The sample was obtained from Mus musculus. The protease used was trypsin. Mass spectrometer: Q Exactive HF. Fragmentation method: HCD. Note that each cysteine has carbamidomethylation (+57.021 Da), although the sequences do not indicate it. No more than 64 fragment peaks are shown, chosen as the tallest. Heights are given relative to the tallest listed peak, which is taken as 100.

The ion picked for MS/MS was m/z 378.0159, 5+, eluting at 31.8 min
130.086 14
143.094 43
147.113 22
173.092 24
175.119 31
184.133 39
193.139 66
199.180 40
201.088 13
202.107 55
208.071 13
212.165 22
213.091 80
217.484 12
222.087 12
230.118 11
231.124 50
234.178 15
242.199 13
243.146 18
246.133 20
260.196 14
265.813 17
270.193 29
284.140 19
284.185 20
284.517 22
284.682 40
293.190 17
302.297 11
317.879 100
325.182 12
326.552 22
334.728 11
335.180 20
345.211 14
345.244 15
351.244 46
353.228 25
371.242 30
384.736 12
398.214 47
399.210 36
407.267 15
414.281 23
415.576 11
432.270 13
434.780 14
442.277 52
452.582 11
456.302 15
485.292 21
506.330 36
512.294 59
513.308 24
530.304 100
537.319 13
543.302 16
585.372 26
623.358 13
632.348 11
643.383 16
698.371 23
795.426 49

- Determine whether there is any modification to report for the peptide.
  Modifications to report: none.

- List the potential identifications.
  RITAAEALKHPWISHR
Conf.: 0.99

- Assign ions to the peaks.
  175.119 y1
399.210 y3
512.294 y4
698.371 y5
795.426 y6
398.214 y6^2
265.813 y6^3
415.576 y10^3
270.193 b2
371.242 b3
442.277 b4
513.308 b5
353.228 b3-H2O
537.319 b10-H2O^2
242.199 a2
414.281 a4

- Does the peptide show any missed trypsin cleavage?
  2 skipped, after R1 and K9.

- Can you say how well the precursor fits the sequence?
  Since the calculated m/z is 378.0160, the error works out to -0.2 ppm.

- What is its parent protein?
  Calcium/calmodulin-dependent protein kinase type II subunit alpha (Camk2a, P11798), residues 259 to 274.

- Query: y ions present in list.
  y1, y3, y4, y5, y6 and y10.